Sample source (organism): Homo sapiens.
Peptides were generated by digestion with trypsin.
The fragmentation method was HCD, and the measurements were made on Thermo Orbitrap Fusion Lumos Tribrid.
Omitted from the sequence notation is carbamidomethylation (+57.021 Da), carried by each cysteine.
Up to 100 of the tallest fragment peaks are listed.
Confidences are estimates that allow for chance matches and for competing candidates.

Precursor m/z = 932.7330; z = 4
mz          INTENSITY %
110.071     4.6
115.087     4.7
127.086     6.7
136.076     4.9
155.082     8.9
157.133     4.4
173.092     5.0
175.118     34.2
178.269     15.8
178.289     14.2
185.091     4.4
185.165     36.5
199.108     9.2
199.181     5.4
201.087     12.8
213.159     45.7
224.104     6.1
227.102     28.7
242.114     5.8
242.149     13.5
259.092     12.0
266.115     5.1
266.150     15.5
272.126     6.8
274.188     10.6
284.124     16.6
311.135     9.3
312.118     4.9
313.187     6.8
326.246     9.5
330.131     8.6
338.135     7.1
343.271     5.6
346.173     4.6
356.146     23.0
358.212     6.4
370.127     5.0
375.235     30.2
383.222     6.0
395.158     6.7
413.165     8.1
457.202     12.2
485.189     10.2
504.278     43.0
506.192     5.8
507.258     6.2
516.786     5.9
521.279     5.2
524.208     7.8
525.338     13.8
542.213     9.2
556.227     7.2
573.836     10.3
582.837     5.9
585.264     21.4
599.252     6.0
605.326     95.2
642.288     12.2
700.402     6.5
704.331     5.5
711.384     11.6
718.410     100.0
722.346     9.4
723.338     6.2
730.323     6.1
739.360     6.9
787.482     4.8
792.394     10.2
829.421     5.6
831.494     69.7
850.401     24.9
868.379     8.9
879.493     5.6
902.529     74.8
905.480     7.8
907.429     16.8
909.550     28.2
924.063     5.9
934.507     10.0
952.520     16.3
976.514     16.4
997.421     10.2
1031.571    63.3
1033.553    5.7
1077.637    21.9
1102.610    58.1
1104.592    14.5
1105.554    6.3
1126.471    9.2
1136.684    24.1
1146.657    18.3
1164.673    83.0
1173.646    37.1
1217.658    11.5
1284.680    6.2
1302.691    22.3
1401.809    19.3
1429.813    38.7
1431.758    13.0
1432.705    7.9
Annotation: 175.118 is y1 +R, 274.188 is y2 +V, 375.235 is y3 +T, 504.278 is y4 +E, 605.326 is y5 +T, 718.410 is y6 +L, 831.494 is y7 +L, 902.529 is y8 +A, 1031.571 is y9 +E, 1102.610 is y10 +A, 1173.646 is y11 +A, 1302.691 is y12 +E, 829.421 is y15++ +PEE, 213.159 is b2 +VL, 326.246 is b3 +L, 525.338 is b5 +QA, 909.550 is b8 +LDR, 1077.637 is b10 +PA, 1164.673 is b11 +S, 582.837 is b11++, 1429.813 is b14 +PPA, 358.212 is y3-NH3, 700.402 is y6-H2O, 1284.680 is y12-H2O, 1146.657 is b11-H2O, 573.836 is b11-H2O++, 934.507 is b19-H2O++, 185.165 is a2, 1136.684 is a11, 127.086 is int. GP-CO, 155.082 is int. GP, 173.092 is int. EA-CO, 185.091 is int. SP, 199.108 is int. PE-CO, 201.087 is int. EA, 224.104 is int. PSG-H2O, 227.102 is int. PE, 242.114 is int. PSG, 242.149 is int. LQ, 259.092 is int. EE, 266.115 is int. GPE-H2O, 266.150 is int. PPA, 272.126 is int. EAA, 284.124 is int. GPE, 312.118 is int. EEA-H2O, 313.187 is int. LQA, 330.131 is int. EEA, 338.135 is int. PEE-H2O, 356.146 is int. PEE, 413.165 is int. GPEE, 457.202 is int. PSGSQ, 485.189 is int. PEEE, 507.258 is int. PPAPSG, 556.227 is int. PEEEA, 585.264 is int. PSGSQQ
Suggested sequence: VLLQALDRPASPPAPSGSQQGPEEEAAEALLTETVR
Reliability: 99%
Modifications: none
Molecular formula: C160H263N45O57
Precursor mass error: -1.0 ppm
Intensity explained: 76%
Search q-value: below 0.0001
Protein: Neurosecretory protein VGF (VGF, O15240)
Protein positions: 85-120
Taxon: Homo sapiens
Termini: one end was not made by the enzyme